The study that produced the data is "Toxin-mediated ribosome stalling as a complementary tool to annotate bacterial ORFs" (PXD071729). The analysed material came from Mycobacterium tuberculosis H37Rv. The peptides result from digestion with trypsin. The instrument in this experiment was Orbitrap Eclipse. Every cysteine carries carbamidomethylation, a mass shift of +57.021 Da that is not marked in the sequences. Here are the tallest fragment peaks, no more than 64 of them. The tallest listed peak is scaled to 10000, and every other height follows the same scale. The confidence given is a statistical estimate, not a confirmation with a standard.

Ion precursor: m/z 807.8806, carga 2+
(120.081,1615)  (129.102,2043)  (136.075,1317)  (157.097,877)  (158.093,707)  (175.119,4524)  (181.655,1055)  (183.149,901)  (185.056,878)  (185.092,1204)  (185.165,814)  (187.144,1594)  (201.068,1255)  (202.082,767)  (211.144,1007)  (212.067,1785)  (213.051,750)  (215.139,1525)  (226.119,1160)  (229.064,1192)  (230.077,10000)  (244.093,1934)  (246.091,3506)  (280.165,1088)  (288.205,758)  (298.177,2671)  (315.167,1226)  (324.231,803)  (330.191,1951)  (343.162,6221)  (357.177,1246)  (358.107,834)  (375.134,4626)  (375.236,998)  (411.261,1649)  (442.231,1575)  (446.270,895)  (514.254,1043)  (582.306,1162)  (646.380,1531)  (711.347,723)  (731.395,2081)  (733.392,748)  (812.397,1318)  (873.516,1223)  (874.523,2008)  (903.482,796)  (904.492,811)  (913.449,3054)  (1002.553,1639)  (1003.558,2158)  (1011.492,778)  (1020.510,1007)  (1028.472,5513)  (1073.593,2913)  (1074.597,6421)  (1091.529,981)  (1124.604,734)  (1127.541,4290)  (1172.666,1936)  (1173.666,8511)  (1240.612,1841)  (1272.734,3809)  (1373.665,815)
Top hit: MNELVDTTEMYLR (0.99)
Chemical formula: C68H111N17O24S2
Precursor error: +2.3 ppm
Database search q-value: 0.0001
Taxon: Mycobacterium tuberculosis
Order not shown by the fragments: M1-N2, M10-Y11
Peaks accounted for: 136.075 imm Y; 158.093 y1-NH3; 175.119 y1; 229.064 b2-NH3; 246.091 b2; 288.205 y2; 357.177 internal NEL; 358.107 b3-NH3; 375.134 b3; 582.306 y4; 711.347 y5; 812.397 y6; 913.449 y7; 1028.472 y8; 1127.541 y9; 1240.612 y10
Probable second peptide in the scan: DNIVVAENLSIASLR (2+, m/z 807.44): 230.077 b2; 343.162 b3; 375.236 y3; 442.231 b4; 446.270 y4; 873.516 y8; 1002.553 y9; 1073.593 y10; 1172.666 y11